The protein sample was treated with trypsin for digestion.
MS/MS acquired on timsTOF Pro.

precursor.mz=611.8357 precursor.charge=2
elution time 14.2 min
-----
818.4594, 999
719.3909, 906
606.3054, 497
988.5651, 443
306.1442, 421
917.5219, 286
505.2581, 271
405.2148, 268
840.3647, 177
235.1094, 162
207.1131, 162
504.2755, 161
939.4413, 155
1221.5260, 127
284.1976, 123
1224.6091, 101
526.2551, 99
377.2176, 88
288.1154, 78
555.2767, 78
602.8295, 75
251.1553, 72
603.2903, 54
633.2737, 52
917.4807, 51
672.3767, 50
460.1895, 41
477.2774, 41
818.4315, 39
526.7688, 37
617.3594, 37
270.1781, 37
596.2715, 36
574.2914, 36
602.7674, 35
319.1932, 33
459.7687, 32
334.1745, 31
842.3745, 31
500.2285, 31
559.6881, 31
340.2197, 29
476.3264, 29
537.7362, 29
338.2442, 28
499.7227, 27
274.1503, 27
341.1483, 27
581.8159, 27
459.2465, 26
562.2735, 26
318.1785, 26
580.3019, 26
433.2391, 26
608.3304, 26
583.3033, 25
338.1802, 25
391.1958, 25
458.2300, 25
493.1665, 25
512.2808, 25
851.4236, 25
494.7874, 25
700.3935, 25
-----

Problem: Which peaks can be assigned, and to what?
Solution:
y3 +TAK 319.19
y5 +GE 505.26
y6 +T 606.31
y7 +I 719.39
y8 +V 818.46
y9 +V 917.52
y10 +A 988.57
y10(2+) 494.79
b2 +AY 235.11
b3 +A 306.14
b4 +V 405.21
b5 +V 504.28
b6 +I 617.36
b7-H2O 700.39
a2 207.11
a4 377.22
p-H2O(2+) 602.83
internal-AVV 270.18
internal-TGE 288.12
internal-YAV 334.17

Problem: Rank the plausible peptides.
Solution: {"AYAVVITGETAK": 0.99}

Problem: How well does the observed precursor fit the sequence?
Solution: Against the calculated m/z of 611.8375, the error is -3.0 ppm.

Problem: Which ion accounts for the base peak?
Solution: The peak at m/z 818.4594 belongs to y8, i.e. the last 8 residues (VITGETAK), charge 1+.

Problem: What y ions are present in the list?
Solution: y3, y5, y6, y7, y8, y9 and y10.

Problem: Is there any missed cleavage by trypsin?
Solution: There are none.